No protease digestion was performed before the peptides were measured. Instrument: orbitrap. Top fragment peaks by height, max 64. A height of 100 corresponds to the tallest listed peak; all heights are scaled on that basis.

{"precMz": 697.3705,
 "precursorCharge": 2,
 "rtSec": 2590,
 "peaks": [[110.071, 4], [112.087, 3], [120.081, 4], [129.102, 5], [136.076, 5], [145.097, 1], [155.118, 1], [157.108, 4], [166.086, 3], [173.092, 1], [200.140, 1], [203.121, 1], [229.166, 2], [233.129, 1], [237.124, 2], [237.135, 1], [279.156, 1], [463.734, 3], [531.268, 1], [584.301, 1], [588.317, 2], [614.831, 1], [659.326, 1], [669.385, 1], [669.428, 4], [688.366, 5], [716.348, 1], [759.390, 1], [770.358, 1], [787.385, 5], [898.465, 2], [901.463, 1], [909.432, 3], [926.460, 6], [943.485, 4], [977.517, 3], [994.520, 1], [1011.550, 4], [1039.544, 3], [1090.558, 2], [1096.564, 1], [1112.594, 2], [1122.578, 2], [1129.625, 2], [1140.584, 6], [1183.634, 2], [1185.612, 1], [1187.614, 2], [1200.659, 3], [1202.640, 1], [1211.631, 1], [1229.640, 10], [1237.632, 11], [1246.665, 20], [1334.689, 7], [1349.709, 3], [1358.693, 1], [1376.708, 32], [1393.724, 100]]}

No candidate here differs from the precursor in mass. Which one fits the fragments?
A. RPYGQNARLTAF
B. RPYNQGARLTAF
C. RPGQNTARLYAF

Answer: B
Count the b and y ions that match: 9 for A, 11 for B and 6 for C.

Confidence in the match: confident, 99%
Fragment ions: 1237.632 is y11+ | 1140.584 is y10+ | 926.460 is b8-NH3+ | 688.366 is prec-H2O++ | 787.385 is b7+ | 136.076 is imm(Y) | 943.485 is b8+ | 120.081 is imm(F) | 166.086 is y1+ | 977.517 is y9+ | 112.087 is imm(R-NH3) | 1039.544 is b9-NH3+ | 463.734 is b8-NH3++ | 1122.578 is y10-H2O+ | 237.124 is y2+ | 237.135 is b2-NH3+ | 1211.631 is b11-NH3+ | 770.358 is b7-NH3+ | 614.831 is b11++ | 759.390 is a7+ | 531.268 is b4+ | 659.326 is b5+ | 716.348 is b6+